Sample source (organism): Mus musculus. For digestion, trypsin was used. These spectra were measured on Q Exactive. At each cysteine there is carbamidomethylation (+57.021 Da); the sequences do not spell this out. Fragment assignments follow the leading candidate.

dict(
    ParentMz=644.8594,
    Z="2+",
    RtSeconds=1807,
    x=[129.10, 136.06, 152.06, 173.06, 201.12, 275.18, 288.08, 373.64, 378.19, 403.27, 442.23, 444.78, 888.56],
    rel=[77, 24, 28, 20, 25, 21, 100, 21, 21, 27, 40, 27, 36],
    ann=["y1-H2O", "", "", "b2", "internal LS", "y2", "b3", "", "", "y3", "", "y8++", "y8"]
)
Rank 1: GDDLSTAILKQK, 90%
Calculated mass: 1287.7034 Da
Precursor mass error: +0.6 ppm
Matched intensity: 71%
Taxon: Mus musculus
Order not fixed by the main ion series: G1-D2, S5-L9, Q11-K12